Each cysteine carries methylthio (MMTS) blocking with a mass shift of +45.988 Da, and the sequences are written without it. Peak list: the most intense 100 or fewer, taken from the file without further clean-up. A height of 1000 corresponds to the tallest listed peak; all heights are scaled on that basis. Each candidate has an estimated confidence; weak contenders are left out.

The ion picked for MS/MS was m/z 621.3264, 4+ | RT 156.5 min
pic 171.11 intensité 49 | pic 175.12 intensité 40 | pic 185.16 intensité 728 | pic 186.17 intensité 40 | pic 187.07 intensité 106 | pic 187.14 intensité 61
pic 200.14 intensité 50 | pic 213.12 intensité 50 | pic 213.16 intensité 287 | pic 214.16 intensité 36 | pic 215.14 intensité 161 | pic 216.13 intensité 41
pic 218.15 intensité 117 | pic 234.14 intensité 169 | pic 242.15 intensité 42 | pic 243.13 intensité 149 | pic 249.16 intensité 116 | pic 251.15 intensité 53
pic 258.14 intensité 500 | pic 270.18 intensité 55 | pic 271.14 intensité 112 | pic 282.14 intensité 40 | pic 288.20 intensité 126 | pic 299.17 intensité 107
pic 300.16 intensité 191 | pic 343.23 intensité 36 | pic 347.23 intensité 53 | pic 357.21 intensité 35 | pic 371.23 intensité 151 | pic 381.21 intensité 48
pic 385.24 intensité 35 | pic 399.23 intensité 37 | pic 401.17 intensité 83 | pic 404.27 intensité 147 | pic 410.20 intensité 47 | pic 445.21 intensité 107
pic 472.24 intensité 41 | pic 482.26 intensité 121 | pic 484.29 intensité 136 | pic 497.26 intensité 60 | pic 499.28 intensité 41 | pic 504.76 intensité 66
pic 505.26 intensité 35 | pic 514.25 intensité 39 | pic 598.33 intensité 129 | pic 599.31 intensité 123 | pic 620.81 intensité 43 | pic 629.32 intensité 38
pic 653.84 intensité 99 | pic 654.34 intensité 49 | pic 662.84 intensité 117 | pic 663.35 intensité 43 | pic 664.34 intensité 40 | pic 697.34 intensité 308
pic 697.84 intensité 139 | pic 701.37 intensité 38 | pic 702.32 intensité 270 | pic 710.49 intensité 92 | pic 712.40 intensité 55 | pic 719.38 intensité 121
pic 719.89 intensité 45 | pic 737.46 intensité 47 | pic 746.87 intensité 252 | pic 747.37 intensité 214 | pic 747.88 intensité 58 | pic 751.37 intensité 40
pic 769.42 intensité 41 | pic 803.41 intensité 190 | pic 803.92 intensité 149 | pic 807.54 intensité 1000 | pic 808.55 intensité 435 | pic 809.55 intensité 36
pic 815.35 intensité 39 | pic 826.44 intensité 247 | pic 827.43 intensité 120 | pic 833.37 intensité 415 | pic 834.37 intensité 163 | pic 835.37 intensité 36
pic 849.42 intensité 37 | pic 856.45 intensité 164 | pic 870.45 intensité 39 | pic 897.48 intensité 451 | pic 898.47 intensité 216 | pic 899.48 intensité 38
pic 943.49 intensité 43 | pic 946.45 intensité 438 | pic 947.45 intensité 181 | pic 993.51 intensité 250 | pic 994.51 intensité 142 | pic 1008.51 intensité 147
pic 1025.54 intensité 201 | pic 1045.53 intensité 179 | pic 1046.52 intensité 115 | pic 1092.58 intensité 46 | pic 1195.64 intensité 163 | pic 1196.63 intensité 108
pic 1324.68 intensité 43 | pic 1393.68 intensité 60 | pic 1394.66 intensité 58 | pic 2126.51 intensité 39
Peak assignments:
m/z 897.48: y8
m/z 946.45: b8
m/z 833.37: b7
m/z 702.32: b6
m/z 826.44: y7
m/z 898.47: y8 13C
m/z 1025.54: y9
m/z 300.16: y5(2+)
m/z 947.45: b8 13C
m/z 1045.53: b9
m/z 234.14: y2
m/z 834.37: b7 13C
m/z 1195.64: y11
m/z 371.23: internal-KLE
m/z 1008.51: y9-NH3
m/z 484.29: y4
m/z 598.33: y11(2+)
m/z 599.31: y5
m/z 719.38: y13(2+)
m/z 662.84: y12(2+)
m/z 1196.63: y11 13C
m/z 299.17: internal-GLQ
m/z 653.84: y12-H2O(2+)
m/z 504.76: y9-NH3(2+)
m/z 712.40: y6
m/z 347.23: y3
m/z 654.34: y12-H2O(2+) 13C
m/z 719.89: y13(2+) 13C
m/z 1324.68: y12
m/z 663.35: y12(2+) 13C
m/z 216.13: b2
m/z 815.35: b7-H2O
m/z 899.48: y8 13C2
m/z 835.37: b7 13C2
m/z 505.26: y9-NH3(2+) 13C
Sequences that fit:
#1 SKLEEDMLVIEGLQANLDHLSK (secure)
Formula: C107H180N28O37S | Intensity explained: 39% | Cleavages seen: 15 of 21 | Measured neutral mass: 2481.276 Da

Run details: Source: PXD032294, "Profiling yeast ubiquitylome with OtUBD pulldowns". Biological source: Saccharomyces cerevisiae. The sample: material: whole cell lysate, affinity pulldown eluate; medium: YPD; time: mid-exponential phase. Digestion protease: trypsin. Instrument: Q Exactive.